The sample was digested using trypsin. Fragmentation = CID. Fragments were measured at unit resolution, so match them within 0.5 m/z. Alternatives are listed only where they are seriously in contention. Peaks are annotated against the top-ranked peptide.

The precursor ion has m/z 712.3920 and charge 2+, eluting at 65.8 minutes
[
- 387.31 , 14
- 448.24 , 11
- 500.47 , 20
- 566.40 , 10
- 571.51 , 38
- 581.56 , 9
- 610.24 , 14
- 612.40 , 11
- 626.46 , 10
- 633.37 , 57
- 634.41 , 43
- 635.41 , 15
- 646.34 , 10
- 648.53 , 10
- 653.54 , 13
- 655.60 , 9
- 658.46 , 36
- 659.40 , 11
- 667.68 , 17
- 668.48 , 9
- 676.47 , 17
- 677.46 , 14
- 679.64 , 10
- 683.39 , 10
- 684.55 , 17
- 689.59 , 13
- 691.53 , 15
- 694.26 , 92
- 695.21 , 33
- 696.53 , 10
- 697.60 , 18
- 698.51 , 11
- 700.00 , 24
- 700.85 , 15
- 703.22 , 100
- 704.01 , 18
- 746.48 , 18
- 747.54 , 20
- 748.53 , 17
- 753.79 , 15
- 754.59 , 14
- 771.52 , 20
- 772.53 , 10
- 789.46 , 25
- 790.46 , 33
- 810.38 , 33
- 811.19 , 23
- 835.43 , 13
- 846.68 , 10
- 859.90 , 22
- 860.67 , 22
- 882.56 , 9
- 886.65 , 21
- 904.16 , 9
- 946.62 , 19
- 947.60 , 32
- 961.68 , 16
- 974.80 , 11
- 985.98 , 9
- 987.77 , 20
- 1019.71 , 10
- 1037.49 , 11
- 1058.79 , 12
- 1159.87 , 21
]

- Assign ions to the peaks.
  y3 (387.31) | y4 (500.47) | y5 (571.51) | y6 (658.46) | y7 (771.52) | y8 (886.65) | y9 (987.77) | y10 (1058.79) | y11 (1159.87) | b10 (1037.49) | b8-H2O (835.43) | parent-H2O++ (703.22) | y6 13C (659.40) | y7 13C (772.53)

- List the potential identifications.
  TYTATDLSAIVLR
Probability correct: 0.99
Other candidates: nothing close

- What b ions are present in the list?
  b10.

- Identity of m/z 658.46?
  Ion y6 is the peak at m/z 658.46: the last 6 residues (SAIVLR), charge 1+.

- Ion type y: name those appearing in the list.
  y3, y4, y5, y6, y7, y8, y9, y10 and y11.

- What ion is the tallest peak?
  The ion at m/z 703.22 is parent-H2O++, corresponding to the whole peptide after loss of water.